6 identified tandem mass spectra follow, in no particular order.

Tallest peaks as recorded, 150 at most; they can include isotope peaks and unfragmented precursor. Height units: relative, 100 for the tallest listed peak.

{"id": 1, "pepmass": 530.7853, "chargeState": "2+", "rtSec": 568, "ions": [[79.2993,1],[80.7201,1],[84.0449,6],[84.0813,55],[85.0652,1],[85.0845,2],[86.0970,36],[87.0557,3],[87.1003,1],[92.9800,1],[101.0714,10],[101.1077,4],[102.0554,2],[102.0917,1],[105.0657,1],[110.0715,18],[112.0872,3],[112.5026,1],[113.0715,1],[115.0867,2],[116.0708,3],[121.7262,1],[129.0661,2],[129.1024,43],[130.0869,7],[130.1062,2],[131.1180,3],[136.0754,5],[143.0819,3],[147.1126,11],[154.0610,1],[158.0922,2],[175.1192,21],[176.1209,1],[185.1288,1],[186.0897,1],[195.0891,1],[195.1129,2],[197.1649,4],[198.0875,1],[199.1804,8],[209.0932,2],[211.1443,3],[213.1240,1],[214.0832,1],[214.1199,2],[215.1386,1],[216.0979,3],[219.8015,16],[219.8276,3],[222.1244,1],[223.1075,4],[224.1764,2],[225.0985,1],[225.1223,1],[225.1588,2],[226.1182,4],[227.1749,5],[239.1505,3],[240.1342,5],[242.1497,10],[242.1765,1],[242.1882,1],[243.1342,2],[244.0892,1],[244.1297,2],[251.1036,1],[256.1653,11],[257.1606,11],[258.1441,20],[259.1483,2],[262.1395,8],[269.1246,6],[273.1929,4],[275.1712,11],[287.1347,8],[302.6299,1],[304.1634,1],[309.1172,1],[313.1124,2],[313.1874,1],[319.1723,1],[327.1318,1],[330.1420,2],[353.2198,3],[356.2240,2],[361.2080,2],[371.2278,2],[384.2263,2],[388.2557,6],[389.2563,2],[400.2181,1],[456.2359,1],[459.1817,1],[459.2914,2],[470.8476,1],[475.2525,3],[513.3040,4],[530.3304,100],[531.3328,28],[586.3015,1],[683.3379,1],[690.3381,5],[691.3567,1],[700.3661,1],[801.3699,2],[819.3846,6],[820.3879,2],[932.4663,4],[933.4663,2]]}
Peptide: KLESQNVDK, 0.99
Annotated peaks: 84.0449: imm E-H2O; 84.0813: imm K-NH3; 85.0845: imm K-NH3 13C; 86.0970: imm L/I; 87.0557: imm N; 87.1003: imm L/I 13C; 101.0714: imm Q; 101.1077: a1; 102.0554: imm E; 129.1024: y1-H2O; 130.0869: y1-NH3; 130.1062: y1-H2O 13C; 147.1126: y1; 224.1764: b2-H2O; 225.1588: b2-NH3; 242.1882: b2; 244.1297: y2-H2O; 262.1395: y2; 330.1420: internal-SQN; 353.2198: b3-H2O; 361.2080: y3; 371.2278: b3; 400.2181: b7++; 459.1817: internal-ESQN; 475.2525: y4; 683.3379: b6-NH3; 690.3381: y6; 700.3661: b6; 801.3699: y7-H2O; 819.3846: y7; 820.3879: y7 13C; 932.4663: y8; 933.4663: y8 13C

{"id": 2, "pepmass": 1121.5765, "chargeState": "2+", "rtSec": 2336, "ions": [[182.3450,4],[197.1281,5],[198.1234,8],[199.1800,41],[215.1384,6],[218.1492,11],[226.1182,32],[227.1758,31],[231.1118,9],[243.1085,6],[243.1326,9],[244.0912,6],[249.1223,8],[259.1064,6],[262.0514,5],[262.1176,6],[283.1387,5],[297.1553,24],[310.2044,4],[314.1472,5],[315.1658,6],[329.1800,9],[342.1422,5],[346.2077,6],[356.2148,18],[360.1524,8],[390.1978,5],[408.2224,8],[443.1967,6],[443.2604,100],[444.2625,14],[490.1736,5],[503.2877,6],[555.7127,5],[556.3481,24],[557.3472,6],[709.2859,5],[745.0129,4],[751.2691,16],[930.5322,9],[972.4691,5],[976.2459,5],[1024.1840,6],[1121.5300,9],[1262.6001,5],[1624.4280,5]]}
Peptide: LIEFTTSNENYFNILPQAK, 0.90
Annotated peaks: 198.1234: internal-PQ-CO; 199.1800: a2; 215.1384: internal-IE-CO; 218.1492: y2; 226.1182: internal-PQ; 227.1758: b2; 231.1118: internal-FT-H2O; 243.1326: internal-IE; 244.0912: internal-NE; 249.1223: internal-FT; 262.1176: internal-FN; 297.1553: internal-PQA; 329.1800: y3-NH3; 346.2077: y3; 356.2148: b3; 443.2604: y4; 444.2625: y4 13C; 503.2877: b4; 556.3481: y5; 557.3472: y5 13C; 930.5322: y8

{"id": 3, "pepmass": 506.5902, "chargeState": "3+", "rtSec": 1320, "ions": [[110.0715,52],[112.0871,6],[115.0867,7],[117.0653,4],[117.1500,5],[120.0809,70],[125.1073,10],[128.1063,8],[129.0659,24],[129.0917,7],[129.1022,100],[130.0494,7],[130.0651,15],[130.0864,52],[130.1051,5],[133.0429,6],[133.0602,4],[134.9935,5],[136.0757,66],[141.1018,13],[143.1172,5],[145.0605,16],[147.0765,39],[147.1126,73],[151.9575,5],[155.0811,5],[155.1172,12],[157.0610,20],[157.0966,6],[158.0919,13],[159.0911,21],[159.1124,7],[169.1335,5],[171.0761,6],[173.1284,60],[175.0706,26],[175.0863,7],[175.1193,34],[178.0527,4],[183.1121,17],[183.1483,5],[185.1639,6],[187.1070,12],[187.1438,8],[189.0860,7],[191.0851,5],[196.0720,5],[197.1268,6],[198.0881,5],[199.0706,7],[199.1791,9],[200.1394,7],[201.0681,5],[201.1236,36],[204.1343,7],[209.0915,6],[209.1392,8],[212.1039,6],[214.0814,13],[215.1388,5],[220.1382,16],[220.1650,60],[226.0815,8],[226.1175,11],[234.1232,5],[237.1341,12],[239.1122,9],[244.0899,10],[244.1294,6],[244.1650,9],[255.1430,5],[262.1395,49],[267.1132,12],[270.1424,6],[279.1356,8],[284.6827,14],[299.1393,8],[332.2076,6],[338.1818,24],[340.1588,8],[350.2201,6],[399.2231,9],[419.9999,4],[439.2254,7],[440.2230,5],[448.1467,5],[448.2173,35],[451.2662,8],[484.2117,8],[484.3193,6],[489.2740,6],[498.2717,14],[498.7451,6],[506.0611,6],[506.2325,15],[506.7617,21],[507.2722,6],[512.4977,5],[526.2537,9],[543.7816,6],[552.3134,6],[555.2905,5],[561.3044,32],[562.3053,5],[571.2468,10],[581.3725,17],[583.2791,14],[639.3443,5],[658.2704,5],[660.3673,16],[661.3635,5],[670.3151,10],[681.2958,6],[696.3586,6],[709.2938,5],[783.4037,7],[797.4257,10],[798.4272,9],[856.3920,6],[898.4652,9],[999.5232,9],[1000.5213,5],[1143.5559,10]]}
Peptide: LSSSGSTTHVLWDK, 0.99
Annotated peaks: 110.0715: imm H; 129.1022: y1-H2O; 130.0864: y1-NH3; 147.1126: y1; 159.0911: imm W; 173.1284: a2; 183.1121: b2-H2O; 201.1236: b2; 244.1294: y2-H2O; 262.1395: y2; 270.1424: b3-H2O; 338.1818: internal-THV; 340.1588: internal-TTH; 350.2201: internal-HVL; 399.2231: y6++; 448.2173: y3; 451.2662: internal-THVL; 543.7816: y9++; 561.3044: y4; 562.3053: y4 13C; 660.3673: y5; 797.4257: y6; 798.4272: y6 13C; 898.4652: y7; 999.5232: y8; 1000.5213: y8 13C

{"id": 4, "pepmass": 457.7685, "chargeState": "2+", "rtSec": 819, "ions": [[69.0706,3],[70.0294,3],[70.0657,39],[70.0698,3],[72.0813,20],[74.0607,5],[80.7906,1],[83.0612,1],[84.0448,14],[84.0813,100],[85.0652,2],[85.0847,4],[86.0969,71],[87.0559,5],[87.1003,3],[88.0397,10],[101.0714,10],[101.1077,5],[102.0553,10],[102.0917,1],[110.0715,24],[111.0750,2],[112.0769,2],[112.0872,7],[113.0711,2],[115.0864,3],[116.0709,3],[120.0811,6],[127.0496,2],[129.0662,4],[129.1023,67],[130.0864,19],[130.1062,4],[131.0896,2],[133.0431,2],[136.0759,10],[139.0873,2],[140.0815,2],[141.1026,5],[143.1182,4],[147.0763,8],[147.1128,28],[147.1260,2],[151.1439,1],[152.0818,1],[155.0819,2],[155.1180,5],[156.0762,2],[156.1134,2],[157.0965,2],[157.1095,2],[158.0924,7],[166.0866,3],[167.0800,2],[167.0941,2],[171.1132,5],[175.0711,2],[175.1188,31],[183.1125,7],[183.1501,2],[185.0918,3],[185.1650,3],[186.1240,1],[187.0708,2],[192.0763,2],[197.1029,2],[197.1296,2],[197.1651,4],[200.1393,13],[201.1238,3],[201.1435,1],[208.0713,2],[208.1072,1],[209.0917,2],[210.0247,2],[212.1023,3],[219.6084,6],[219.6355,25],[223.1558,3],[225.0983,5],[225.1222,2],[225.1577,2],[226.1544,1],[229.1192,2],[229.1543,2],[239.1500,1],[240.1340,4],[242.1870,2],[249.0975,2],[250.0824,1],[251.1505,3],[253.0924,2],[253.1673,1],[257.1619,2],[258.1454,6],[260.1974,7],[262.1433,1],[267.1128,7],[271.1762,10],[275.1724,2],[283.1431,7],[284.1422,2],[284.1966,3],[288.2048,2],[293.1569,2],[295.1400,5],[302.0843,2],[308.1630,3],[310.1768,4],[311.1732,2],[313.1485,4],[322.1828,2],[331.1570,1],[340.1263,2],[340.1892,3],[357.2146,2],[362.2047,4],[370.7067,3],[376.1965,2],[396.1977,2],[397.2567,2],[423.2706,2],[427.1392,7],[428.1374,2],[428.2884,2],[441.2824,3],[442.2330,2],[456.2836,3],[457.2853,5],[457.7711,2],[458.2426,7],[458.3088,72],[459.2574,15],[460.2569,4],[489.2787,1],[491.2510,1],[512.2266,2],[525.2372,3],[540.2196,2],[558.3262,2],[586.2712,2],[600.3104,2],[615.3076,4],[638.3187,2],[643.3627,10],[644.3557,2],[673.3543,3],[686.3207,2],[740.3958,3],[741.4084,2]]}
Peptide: KLDVPSQK, 0.95
Annotated peaks: 70.0657: imm P; 72.0813: imm V; 84.0448: imm Q-NH3; 84.0813: imm K-NH3; 85.0847: imm K-NH3 13C; 86.0969: imm L/I; 87.1003: imm L/I 13C; 88.0397: imm D; 101.0714: imm Q; 101.1077: a1; 129.1023: y1-H2O; 130.0864: y1-NH3; 130.1062: y1-H2O 13C; 131.0896: y1-NH3 13C; 147.1128: y1; 225.1577: b2-NH3; 242.1870: b2; 257.1619: y2-H2O; 258.1454: y2-NH3; 275.1724: y2; 340.1892: b3-NH3; 357.2146: b3; 362.2047: y3; 442.2330: y4-NH3; 457.7711: prec++; 558.3262: y5; 673.3543: y6

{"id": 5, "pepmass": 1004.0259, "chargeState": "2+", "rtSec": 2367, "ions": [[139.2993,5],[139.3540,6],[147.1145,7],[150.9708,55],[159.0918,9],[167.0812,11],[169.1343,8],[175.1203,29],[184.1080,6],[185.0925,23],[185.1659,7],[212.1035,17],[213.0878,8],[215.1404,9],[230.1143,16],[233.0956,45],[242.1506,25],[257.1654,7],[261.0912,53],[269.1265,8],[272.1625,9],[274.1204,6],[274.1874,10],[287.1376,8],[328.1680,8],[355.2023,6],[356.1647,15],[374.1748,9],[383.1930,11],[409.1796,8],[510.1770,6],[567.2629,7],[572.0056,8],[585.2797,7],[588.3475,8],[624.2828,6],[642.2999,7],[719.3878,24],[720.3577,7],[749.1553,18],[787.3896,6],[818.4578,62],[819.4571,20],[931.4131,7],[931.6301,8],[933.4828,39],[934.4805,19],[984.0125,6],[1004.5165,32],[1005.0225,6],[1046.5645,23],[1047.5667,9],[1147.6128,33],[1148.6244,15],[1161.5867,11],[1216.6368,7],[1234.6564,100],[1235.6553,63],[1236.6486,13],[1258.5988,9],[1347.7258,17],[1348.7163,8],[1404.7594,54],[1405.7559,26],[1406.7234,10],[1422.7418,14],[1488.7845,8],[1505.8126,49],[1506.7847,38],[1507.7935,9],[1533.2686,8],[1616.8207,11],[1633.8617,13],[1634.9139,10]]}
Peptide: EMIQTGISTIDVMNSIVR, 0.90
Annotated peaks: 175.1203: y1; 212.1035: internal-QT-H2O; 215.1404: internal-TI; 230.1143: internal-QT; 233.0956: a2; 242.1506: internal-IQ; 261.0912: b2; 269.1265: internal-QTG-H2O; 272.1625: internal-TGI; 274.1874: y2; 287.1376: internal-QTG; 356.1647: b3-H2O; 374.1748: b3; 588.3475: y5; 642.2999: b6-H2O; 719.3878: y6; 818.4578: y7; 819.4571: y7 13C; 933.4828: y8; 934.4805: y8 13C; 1046.5645: y9; 1047.5667: y9 13C; 1147.6128: y10; 1148.6244: y10 13C; 1216.6368: y11-H2O; 1234.6564: y11; 1235.6553: y11 13C; 1236.6486: y11 13C2; 1347.7258: y12; 1404.7594: y13; 1405.7559: y13 13C; 1488.7845: y14-NH3; 1505.8126: y14; 1616.8207: y15-NH3; 1633.8617: y15

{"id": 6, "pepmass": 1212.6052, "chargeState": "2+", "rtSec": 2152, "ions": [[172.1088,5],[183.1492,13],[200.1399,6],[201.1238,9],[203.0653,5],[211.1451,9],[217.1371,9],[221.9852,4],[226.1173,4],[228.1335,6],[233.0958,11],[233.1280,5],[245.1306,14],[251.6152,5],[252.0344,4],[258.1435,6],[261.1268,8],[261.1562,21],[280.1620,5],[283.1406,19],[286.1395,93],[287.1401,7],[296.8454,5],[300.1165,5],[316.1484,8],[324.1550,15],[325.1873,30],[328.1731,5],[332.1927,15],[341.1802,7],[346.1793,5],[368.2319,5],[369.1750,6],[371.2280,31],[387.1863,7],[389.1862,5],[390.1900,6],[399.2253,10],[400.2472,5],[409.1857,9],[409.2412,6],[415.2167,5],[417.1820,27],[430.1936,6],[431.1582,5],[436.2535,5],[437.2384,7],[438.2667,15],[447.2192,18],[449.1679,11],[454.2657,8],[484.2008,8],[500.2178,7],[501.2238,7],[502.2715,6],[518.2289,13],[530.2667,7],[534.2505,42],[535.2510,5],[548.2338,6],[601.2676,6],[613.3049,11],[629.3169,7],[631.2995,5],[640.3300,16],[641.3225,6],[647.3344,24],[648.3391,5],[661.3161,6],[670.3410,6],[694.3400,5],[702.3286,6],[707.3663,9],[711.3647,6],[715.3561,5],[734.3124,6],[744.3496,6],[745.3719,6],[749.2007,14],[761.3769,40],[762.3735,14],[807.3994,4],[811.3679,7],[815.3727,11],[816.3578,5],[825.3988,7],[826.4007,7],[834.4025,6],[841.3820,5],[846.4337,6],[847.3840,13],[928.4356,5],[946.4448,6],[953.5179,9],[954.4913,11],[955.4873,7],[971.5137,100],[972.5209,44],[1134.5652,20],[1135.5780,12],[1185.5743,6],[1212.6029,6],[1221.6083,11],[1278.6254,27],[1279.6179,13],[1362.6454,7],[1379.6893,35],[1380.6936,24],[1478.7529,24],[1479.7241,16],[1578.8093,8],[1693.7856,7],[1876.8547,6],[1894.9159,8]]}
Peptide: IGDIMTTDVVTGSYPINLSDANK, 0.99
Annotated peaks: 183.1492: internal-PI-CO; 200.1399: internal-IN-CO; 201.1238: internal-VT; 203.0653: internal-SD; 211.1451: internal-PI; 217.1371: internal-IM-CO; 228.1335: internal-IN; 233.0958: internal-MT; 245.1306: internal-IM; 258.1435: a3; 261.1562: y2; 286.1395: b3; 287.1401: b3 13C; 316.1484: internal-TDV; 325.1873: internal-PIN; 332.1927: y3; 346.1793: internal-IMT; 371.2280: a4; 387.1863: internal-LSDA; 399.2253: b4; 415.2167: internal-TDVV; 417.1820: internal-GDIM; 430.1936: y4-NH3; 438.2667: internal-PINL; 447.2192: y4; 449.1679: internal-MTTD; 502.2715: a5; 530.2667: b5; 534.2505: y5; 535.2510: y5 13C; 613.3049: b6-H2O; 629.3169: y6-H2O; 631.2995: b6; 640.3300: internal-PINLSD; 647.3344: y6; 648.3391: y6 13C; 744.3496: y7-NH3; 761.3769: y7; 762.3735: y7 13C; 847.3840: b8; 928.4356: b9-H2O; 946.4448: b9; 953.5179: y9-H2O; 954.4913: y9-NH3; 955.4873: y9-NH3 13C; 971.5137: y9; 972.5209: y9 13C; 1134.5652: y10; 1135.5780: y10 13C; 1185.5743: b12-H2O; 1212.6029: prec++; 1221.6083: y11; 1278.6254: y12; 1279.6179: y12 13C; 1362.6454: y13-NH3; 1379.6893: y13; 1380.6936: y13 13C; 1478.7529: y14; 1894.9159: y18

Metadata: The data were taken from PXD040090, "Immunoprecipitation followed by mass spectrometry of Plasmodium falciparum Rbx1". Sample species: Plasmodium falciparum 3D7. Interaction partners of the Plasmodium falciparum RING-box protein Rbx1 were identified by Myc-Trap immunoprecipitation from parasites episomally expressing myc-tagged PfRbx1. Wild type D10 parasites processed the same way served as the control, with three experiments each. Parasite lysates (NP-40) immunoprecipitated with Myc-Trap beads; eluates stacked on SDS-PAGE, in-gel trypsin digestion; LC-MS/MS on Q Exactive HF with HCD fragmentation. Enzymatic digestion was performed using trypsin. Which instrument and fragmentation? Q Exactive HF and HCD.